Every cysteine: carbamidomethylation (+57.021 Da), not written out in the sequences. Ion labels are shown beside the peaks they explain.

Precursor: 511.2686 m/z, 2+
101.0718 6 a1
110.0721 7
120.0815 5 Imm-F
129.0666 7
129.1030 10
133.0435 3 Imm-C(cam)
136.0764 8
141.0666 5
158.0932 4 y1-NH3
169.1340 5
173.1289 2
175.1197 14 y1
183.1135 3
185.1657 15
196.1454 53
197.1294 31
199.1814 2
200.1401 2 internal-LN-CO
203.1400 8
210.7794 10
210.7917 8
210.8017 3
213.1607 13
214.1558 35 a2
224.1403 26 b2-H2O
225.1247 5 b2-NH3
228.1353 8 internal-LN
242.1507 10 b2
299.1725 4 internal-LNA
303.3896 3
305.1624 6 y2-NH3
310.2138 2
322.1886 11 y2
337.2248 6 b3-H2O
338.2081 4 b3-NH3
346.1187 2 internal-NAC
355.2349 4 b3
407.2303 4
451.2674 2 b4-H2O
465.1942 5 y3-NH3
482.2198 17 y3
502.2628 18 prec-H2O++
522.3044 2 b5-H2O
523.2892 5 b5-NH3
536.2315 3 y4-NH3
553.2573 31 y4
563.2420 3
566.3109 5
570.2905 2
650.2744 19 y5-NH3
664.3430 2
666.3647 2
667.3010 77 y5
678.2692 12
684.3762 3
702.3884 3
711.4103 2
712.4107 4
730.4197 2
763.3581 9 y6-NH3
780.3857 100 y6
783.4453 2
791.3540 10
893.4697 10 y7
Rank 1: QLLNACFR
Confidence: very strong
Chemical formula: C44H72N14O12S
Matched intensity: 64%
Bonds covered: 7 of 7
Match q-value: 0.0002
Protein match: Leucine-rich PPR motif-containing protein, mitochondrial (bsf, Q9VJ86)
Residues: 680-687
Precursor neutral mass: 1020.523 Da

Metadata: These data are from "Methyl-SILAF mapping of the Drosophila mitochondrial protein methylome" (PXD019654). The sample was taken from Drosophila melanogaster. The digestion used trypsin. The experiment used HCD for fragmentation.